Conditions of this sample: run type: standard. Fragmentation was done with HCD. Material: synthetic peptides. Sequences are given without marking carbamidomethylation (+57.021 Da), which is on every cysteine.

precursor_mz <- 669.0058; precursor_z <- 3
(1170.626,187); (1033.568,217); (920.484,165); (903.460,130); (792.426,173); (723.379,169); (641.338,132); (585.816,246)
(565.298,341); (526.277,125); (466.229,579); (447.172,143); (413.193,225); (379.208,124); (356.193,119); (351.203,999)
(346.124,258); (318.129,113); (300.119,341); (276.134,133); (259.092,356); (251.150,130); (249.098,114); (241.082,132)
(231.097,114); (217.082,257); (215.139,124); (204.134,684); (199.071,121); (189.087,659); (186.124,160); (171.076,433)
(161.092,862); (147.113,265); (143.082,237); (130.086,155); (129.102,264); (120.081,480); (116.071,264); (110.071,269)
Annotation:
147.113	y1
204.134	y2
351.203	y3
466.229	y4
565.298	y5
792.426	y7
920.484	y8
1033.568	y9
1170.626	y10
585.816	y10²⁺
723.379	y12²⁺
189.087	b2
318.129	b3
447.172	b4
129.102	y1-H2O
130.086	y1-NH3
186.124	y2-H2O
903.460	y8-NH3
641.338	y11-NH3²⁺
171.076	b2-H2O
300.119	b3-H2O
161.092	a2
199.071	int SE-H2O
217.082	int SE
231.097	int EE-CO
241.082	int EE-H2O
251.150	int HL
259.092	int EE
276.134	int FQ
346.124	int SEE
356.193	int LQN
379.208	int QHL
413.193	int FQH
526.277	int IFQH
110.071	immonium H
120.081	immonium F
Best candidate: TSEEIFQHLQNIVDFGK, 0.99
Modified residues: none
Calculated mass: 2003.9953 Da
Observed mass: 2003.996 Da
Residues the ladder does not order: T1-S2, F6-Q7, N11-I12